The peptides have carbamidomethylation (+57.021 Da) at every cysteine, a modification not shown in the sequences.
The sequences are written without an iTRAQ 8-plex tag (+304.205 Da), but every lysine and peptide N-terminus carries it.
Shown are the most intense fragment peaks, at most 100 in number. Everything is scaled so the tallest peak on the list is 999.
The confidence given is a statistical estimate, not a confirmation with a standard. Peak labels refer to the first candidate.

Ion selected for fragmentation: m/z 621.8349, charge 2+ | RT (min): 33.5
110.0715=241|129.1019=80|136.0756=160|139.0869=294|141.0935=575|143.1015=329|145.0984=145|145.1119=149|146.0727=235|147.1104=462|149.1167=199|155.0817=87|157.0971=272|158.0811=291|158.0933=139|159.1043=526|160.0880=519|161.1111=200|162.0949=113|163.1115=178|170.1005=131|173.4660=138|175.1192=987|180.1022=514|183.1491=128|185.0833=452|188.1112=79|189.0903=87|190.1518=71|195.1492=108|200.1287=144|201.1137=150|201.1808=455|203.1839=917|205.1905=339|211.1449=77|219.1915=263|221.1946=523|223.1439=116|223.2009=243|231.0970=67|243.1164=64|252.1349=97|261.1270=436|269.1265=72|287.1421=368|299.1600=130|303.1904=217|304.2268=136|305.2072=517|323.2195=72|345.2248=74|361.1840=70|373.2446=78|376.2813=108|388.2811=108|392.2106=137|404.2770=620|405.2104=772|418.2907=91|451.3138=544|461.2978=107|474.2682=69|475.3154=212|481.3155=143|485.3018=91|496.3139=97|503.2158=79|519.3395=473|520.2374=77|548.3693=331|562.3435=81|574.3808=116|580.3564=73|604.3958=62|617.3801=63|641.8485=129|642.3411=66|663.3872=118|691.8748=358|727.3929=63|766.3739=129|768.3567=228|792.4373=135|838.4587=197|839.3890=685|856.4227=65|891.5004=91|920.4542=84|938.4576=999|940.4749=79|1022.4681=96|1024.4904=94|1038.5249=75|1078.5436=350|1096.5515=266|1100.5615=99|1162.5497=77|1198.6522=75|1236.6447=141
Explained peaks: 175.1192 = y1 | 405.2104 = y3 | 839.3890 = y7 | 404.2770 = b1 | 768.3567 = y6 | 475.3154 = b2 | 838.4587 = b5 | 158.0933 = y1-NH3 | 376.2813 = a1 | 503.2158 = y4-NH3 | 520.2374 = y4
Sequence: VAFTDTER, probability 95%
Modifications: only the fixed ones | Calculated mass: 1241.6559 Da | Mass error: -0.5 ppm | Share of listed intensity explained: 18% | Bond coverage: 5 of 7 | Observed mass: 1241.655 Da | Order not shown by the fragments: F3-T4, T6-E7

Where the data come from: This sample is of Sus scrofa domesticus origin. The peptides result from digestion with trypsin. Instrument: Orbitrap Fusion; fragmentation: HCD.